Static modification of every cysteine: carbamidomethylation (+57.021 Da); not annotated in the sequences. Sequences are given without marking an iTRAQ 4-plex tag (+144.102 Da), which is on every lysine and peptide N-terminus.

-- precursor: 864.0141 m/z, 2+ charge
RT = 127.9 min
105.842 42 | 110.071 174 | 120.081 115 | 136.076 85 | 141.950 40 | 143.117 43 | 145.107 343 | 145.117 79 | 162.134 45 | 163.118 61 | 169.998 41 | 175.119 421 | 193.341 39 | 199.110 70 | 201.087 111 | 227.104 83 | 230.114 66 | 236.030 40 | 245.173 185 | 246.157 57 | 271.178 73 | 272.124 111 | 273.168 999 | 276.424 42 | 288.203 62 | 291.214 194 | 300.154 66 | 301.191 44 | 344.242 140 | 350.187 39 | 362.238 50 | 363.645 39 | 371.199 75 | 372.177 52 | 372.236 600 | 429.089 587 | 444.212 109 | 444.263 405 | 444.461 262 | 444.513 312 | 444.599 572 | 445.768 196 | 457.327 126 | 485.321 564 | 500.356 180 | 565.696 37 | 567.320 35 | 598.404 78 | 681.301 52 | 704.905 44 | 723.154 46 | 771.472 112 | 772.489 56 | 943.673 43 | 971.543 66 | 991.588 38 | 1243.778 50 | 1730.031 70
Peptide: QVLLSAAEAAEVILR
Assignment confidence: almost certain, 99%
Modified residues: only the fixed ones | Molecular formula: C74[13C]3H135N20[15N]O23 | Matched intensity: 50% | Bond coverage: 9 of 14 | From protein: T-complex protein 1 subunit beta (CCT2, P78371) | Position in protein: 502-516 | Protein's organism: Homo sapiens
Peaks accounted for:
| m/z | ion |
|---|---|
| 175.119 | y1 |
| 288.203 | y2 |
| 500.356 | y4 |
| 771.472 | y7 |
| 971.543 | y9 |
| 273.168 | b1 |
| 372.236 | b2 |
| 485.321 | b3 |
| 598.404 | b4 |
| 271.178 | y2-NH3 |
| 245.173 | a1 |
| 344.242 | a2 |
| 457.327 | a3 |
| 201.087 | int. AE |
| 230.114 | int. SAA |
| 272.124 | int. AAE |
| 300.154 | int. AEV |
| 145.107 | cleaved tag |
| 772.489 | y7 isotope |

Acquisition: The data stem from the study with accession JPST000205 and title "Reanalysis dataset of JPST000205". The sample originates from Homo sapiens. Quantitative proteomics comparing a metastatic clone of the colorectal cancer cell line HCT116 with its non-metastatic parent clone. Samples were iTRAQ 4-plex labelled (metastatic: 116/117. Sample conditions: strain: HCT116; material: cells; health: colorectal cancer; itraq mix: metastatic clone (116, 117) vs non-metastatic parent clone (114, 115). enzyme=trypsin. What were the spectra measured on? LTQ Orbitrap Velos.